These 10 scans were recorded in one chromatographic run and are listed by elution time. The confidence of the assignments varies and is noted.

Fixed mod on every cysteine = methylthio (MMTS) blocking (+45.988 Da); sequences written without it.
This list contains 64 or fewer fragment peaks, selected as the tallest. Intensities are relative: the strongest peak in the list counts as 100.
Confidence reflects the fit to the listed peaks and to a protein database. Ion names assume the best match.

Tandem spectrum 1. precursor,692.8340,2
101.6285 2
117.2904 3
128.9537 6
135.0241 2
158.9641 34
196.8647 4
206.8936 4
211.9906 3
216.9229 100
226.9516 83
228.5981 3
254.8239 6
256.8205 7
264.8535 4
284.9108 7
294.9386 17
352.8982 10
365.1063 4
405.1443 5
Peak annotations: no ion series assigned
Best hit: unknown

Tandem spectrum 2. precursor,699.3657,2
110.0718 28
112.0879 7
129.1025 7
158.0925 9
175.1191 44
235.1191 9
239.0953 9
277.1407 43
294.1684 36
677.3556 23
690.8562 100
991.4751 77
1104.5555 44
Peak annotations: [(175.1191, "y_1"), (991.4751, "y_10"), (1104.5555, "y_11"), (294.1684, "b_2"), (158.0925, "y_1-NH3"), (277.1407, "b_2-NH3"), (690.8562, "precursor-NH3 2+"), (110.0718, "H immonium"), (112.0879, "R-NH3 immonium")]
Best hit: HRIPATNTSSSAR 90%
Modifications: none
Molecular formula: C56H96N22O20
Residues whose order the peaks leave open: H1-R2, P4-A12

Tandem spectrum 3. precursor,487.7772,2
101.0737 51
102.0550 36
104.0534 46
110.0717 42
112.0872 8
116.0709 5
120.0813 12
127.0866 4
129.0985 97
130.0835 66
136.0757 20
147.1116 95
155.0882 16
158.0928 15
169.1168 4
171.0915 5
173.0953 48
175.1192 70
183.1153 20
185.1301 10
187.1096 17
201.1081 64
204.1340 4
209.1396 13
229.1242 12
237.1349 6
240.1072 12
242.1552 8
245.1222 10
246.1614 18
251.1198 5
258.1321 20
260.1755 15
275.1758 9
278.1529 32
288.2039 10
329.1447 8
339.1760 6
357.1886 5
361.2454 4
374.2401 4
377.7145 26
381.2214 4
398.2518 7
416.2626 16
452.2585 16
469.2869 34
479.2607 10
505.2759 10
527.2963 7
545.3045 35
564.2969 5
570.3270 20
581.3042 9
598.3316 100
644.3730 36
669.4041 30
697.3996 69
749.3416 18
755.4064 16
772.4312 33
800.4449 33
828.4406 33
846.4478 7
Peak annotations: [(147.1116, "y_1"), (278.1529, "y_2"), (398.2518, "b_3"), (469.2869, "b_4"), (598.3316, "b_5"), (697.3996, "b_6"), (828.4406, "b_7"), (245.1222, "y_4-NH3 2+"), (381.2214, "b_3-NH3"), (452.2585, "b_4-NH3"), (581.3042, "b_5-NH3"), (669.4041, "a_6"), (800.4449, "a_7"), (479.2607, "precursor-NH3 2+"), (102.0550, "E immonium"), (104.0534, "M immonium"), (112.0872, "R-NH3 immonium")]
Best hit: RLQAEVMK 80%
Probably mixed in: AEQVEQIR (2+), giving y_1 175.1192, y_2 288.2039, b_3 329.1447, y_3 416.2626, y_4 545.3045, y_5 644.3730, y_6 772.4312

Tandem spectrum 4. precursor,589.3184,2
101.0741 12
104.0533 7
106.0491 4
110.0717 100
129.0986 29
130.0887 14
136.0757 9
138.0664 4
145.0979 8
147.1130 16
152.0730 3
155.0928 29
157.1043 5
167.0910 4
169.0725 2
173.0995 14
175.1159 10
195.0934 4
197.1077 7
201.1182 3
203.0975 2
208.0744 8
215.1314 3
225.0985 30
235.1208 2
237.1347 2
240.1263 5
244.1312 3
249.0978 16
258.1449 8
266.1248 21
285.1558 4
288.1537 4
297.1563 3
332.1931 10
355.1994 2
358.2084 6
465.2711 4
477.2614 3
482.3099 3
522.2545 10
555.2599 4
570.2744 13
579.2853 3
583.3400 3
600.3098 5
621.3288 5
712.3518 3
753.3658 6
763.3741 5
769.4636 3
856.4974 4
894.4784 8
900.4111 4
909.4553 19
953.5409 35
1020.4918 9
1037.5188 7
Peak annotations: [(175.1159, "y_1"), (482.3099, "y_4"), (769.4636, "y_7"), (856.4974, "y_8"), (953.5409, "y_9"), (225.0985, "b_2"), (288.1537, "int SVT"), (110.0717, "H immonium")]
Best hit: SHPSSVTPPIR 65%

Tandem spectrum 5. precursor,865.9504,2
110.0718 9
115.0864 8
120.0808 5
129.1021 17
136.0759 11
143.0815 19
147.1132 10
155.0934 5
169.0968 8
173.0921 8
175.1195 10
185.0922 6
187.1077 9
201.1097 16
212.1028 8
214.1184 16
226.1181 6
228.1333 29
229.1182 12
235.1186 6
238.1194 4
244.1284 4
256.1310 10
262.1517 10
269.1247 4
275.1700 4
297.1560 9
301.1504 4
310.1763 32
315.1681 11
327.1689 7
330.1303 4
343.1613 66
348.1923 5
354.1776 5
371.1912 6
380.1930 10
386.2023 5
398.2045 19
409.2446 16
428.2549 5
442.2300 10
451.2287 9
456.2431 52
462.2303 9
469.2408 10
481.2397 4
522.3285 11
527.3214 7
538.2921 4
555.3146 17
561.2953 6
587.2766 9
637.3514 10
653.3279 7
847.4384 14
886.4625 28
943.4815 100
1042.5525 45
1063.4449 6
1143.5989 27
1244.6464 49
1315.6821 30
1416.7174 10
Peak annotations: no ion series assigned
Best hit: not identified

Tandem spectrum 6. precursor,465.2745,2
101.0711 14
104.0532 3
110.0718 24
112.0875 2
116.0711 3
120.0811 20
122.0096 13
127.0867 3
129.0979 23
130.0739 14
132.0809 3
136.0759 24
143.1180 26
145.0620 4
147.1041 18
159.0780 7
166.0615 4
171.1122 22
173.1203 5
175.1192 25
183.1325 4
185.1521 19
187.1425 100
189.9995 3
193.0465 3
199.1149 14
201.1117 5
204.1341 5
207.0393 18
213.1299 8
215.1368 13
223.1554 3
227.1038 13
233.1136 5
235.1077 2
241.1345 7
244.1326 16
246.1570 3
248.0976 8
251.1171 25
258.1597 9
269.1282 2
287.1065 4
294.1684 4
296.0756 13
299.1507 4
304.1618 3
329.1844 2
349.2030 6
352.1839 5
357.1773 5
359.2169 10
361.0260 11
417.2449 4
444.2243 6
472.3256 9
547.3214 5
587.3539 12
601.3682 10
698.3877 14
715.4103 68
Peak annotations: [(175.1192, "y_1"), (246.1570, "y_2"), (472.3256, "y_4"), (601.3682, "y_5"), (715.4103, "y_6"), (215.1368, "b_2"), (329.1844, "b_3"), (698.3877, "y_6-NH3"), (349.2030, "y_6-H2O 2+"), (187.1425, "a_2"), (357.1773, "int LNE"), (112.0875, "R-NH3 immonium")]
Best hit: TLNEILAR 65%

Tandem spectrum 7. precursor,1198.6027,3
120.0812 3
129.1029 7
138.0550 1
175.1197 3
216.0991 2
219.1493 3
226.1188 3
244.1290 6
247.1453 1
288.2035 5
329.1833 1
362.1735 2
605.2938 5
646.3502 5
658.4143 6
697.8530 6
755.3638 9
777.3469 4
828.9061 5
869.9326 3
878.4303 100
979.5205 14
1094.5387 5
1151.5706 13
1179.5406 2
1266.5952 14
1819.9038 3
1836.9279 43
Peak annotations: no ion series assigned
Best hit: no reliable match

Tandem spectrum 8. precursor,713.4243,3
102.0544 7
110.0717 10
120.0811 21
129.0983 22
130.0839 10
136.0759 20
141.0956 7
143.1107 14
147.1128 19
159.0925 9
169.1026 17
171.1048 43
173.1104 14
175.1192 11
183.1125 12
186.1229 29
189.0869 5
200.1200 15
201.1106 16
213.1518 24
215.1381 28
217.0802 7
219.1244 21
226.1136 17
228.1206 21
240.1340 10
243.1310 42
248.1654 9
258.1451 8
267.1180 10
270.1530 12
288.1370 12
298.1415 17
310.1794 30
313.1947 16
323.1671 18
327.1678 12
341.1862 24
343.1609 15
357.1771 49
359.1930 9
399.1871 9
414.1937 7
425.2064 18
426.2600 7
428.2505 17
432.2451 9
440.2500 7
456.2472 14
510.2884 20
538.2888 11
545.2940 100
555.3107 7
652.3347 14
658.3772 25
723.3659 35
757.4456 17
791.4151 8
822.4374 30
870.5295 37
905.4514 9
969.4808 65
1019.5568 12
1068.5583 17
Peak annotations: no ion series assigned
Best hit: no peptide assigned
Part of the spectrum fits: IENVVLVIPAETK (2+), giving y_1 147.1128, b_3 357.1771, b_4 456.2472, y_5 545.2940, b_5 555.3107, y_6 658.3772, y_7 757.4456, y_8 870.5295

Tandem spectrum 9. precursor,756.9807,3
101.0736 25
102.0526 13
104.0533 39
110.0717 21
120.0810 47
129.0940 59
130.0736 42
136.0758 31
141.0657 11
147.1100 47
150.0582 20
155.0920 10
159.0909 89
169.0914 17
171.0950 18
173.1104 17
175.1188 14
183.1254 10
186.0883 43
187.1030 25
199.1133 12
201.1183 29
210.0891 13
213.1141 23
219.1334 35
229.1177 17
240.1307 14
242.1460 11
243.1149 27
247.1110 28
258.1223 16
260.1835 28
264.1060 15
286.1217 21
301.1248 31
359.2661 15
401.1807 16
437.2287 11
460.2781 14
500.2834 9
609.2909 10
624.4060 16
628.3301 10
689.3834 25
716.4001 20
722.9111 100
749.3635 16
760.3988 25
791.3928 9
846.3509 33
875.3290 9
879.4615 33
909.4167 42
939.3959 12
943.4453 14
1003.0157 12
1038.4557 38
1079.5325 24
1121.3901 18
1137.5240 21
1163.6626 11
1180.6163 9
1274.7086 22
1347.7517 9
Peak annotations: [(150.0582, "y_1"), (264.1060, "y_2"), (875.3290, "b_7"), (1121.3901, "b_9"), (846.3509, "b_14 2+"), (939.3959, "b_15 2+"), (240.1307, "b_2-H2O"), (104.0533, "M immonium"), (159.0909, "W immonium")]
Best hit: KEEEEDDDMKELEAWAGNM 85%
Modifications: none
Molecular formula: C93H141N23O39S2
Residues whose order the peaks leave open: K1-D7, D8-M9, K10-A14, A16-G17

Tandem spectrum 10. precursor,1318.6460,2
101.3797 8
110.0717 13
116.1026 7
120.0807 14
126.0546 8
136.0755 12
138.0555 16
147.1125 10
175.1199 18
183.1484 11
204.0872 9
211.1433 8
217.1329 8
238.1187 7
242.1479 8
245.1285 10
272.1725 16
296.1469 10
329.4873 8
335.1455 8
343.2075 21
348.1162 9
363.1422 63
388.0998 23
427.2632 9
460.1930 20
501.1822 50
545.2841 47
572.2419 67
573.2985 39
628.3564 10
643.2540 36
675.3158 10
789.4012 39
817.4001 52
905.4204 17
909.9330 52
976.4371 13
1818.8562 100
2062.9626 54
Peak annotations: no ion series assigned
Best hit: unidentified

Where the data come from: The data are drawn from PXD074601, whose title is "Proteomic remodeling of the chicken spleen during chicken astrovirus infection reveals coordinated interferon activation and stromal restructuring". Sample origin: Gallus gallus. Spleen homogenized in SDS buffer, FASP digestion with trypsin/LysC after TCEP reduction and MMTS alkylation; nanoAcquity UPLC RP-18 160 min gradient, Q Exactive, data-dependent top-12 MS/MS, label-free quantification. Conditions of this sample: strain: specific-pathogen-free White Leghorn; material: spleen; time: 4 days post-infection. Digest: trypsin. MS/MS acquired on Q Exactive.